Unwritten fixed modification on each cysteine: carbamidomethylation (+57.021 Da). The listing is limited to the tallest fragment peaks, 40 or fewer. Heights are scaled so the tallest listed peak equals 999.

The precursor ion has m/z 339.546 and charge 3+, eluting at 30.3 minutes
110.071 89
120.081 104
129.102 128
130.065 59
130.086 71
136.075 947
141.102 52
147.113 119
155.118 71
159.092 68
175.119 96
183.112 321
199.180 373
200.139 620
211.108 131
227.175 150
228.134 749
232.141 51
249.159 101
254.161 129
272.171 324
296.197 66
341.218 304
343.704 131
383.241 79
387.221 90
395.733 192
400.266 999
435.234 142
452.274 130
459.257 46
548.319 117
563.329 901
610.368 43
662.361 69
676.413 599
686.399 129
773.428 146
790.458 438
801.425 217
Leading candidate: LLNLYPRK (confidence 50%); ILNLYPRK (confidence 50%)
Ion assignments (top candidate):
y1-18 129.102
y1-17 130.086
immonium Y 136.075
y1 147.113
a2 199.180
internal LN-28 200.139
b2 227.175
internal LN 228.134
internal PR 254.161
b3 341.218
y3-17 383.241
y6-17^2 387.221
y6^2 395.733
y3 400.266
y7^2 452.274
y4 563.329
y5 676.413
y6-17 773.428
y6 790.458

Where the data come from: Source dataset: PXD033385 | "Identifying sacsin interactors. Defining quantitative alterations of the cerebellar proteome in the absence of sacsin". Organisms in this study: Homo sapiens and Mus musculus. Sample conditions: strain: C57BL/6; material: cerebellum; genotype: wild type; extract: whole tissue lysate (8 M urea); method: Orbitrap Exploris 480. Proteolysis: trypsin. Precursor fragmentation: HCD.